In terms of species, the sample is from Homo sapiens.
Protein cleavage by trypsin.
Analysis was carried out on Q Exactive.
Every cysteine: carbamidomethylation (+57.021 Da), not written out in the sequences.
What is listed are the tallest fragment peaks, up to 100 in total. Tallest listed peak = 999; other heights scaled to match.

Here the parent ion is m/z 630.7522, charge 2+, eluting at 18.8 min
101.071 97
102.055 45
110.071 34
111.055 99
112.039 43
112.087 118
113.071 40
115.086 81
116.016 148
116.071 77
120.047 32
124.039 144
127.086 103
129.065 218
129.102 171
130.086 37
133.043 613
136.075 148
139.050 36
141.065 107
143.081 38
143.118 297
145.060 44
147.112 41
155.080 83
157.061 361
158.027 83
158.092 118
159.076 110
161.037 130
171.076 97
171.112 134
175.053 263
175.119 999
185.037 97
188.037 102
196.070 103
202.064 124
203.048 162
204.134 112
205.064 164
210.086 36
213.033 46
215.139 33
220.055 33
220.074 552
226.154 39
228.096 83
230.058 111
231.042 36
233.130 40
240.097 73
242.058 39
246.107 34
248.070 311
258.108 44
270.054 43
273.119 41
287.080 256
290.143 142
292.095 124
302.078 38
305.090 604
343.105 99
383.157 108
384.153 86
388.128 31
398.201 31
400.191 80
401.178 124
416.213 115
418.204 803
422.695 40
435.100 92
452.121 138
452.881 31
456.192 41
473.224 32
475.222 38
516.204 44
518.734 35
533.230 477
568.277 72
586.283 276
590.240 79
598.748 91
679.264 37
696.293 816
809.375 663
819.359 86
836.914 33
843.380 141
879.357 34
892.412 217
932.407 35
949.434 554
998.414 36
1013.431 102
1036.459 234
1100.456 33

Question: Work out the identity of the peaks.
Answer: 175.119 -> y1 +R; 290.143 -> y2 +D; 418.204 -> y3 +Q; 533.230 -> y4 +D; 696.293 -> y5 +Y; 809.375 -> y6 +L; 1013.431 -> y8 +GM(ox); 1100.456 -> y9 +S; 248.070 -> b2 +CS; 305.090 -> b3 +G; 452.121 -> b4 +M(ox); 158.092 -> y1-NH3; 273.119 -> y2-NH3; 400.191 -> y3-H2O; 401.178 -> y3-NH3; 516.204 -> y4-NH3; 679.264 -> y5-NH3; 892.412 -> y7-CH4SO; 949.434 -> y8-CH4SO; 1036.459 -> y9-CH4SO; 230.058 -> b2-H2O; 287.080 -> b3-H2O; 388.128 -> b4-CH4SO; 133.043 -> a1; 220.074 -> a2; 598.748 -> p-CH4SO++; 145.060 -> internal-SG; 205.064 -> internal-GM(ox); 292.095 -> internal-SGM(ox); 101.071 -> imm(Q); 112.087 -> imm(R-NH3); 136.075 -> imm(Y)

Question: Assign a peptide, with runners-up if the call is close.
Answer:
* CSGM(ox)LYDQDR (confidence 0.99)

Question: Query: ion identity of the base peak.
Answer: The signal at m/z 175.119 is annotated y1: the last residue (R), charge 1+.

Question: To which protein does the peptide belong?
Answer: Cartilage intermediate layer protein 1 (CILP, O75339), residues 1010 to 1019.

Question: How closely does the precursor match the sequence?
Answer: Computed m/z 630.7528, giving -1.0 ppm error.